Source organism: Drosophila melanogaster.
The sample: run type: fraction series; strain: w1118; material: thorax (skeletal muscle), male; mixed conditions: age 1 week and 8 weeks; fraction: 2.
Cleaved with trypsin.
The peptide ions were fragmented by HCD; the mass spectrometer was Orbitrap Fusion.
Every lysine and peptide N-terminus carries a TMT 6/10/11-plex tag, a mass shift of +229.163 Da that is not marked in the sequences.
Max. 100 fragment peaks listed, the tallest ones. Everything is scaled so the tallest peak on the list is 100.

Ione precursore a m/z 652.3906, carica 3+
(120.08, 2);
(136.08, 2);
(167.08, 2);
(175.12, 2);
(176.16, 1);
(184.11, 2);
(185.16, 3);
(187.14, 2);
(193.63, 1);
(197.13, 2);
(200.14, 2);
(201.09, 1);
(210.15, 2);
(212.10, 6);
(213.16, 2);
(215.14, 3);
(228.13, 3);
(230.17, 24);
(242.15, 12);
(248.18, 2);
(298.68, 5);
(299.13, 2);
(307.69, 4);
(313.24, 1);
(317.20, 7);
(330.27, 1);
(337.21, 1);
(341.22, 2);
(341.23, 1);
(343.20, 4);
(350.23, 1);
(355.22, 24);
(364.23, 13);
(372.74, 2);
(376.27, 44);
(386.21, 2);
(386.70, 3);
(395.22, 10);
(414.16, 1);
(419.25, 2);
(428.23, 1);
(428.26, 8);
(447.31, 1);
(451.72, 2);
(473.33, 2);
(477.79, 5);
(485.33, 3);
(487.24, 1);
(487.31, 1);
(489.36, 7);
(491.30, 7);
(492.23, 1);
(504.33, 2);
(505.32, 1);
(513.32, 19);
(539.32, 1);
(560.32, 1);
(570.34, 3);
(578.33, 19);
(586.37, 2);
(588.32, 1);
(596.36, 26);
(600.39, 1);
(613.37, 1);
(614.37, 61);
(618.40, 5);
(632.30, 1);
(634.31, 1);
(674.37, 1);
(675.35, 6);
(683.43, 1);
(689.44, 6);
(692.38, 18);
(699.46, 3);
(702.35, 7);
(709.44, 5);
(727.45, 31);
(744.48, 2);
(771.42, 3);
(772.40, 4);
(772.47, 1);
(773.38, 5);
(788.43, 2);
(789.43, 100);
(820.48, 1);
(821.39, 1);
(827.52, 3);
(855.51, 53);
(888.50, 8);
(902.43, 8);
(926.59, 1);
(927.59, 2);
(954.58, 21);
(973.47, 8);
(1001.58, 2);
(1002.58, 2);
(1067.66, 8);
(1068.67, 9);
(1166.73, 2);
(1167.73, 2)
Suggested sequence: SPVTIQVLVPNSDK, near certain, 99%
Mods: only the fixed ones; Matched intensity: 78%; Precursor neutral mass: 1954.150 Da
Matched peaks: y(5) (789.43), b(4) (614.37), b(6) (855.51), y(1) (376.27), b(5) (727.45), b(4)-H2O (596.36), intact tag (230.17), b(7) (954.58), y(3) (578.33), b(3) (513.32), y(4) (692.38), internal IQ (242.15), y(5)(2+) (395.22), b(8) 13C (1068.67), y(6) (888.50), b(8) (1067.66), y(2) (491.30), b(1) (317.20), internal PN (212.10), y(4)-NH3 (675.35), b(5)-H2O (709.44), internal TIQ (343.20), y(5)-NH3 (772.40), a(5) (699.46), a(6) (827.52), y(5)-NH3(2+) (386.70), internal VL-CO (185.16), internal QV (228.13), a(3) (485.33), y(5)-H2O (771.42), internal TI (215.14), internal TI-CO (187.14), y(7) 13C (1002.58), internal QV-CO (200.14), y(7) (1001.58), b(9) 13C (1167.73), a(4) (586.37), internal PN-CO (184.11), b(9) (1166.73), y(5)-H2O(2+) (386.21), internal IQV (341.22), internal PV (197.13), a(7) 13C (927.59), internal VL (213.16), internal PNS (299.13), a(7) (926.59), internal PNSD (414.16), y(3)-H2O (560.32), y(4)-H2O (674.37), internal PVTIQ (539.32)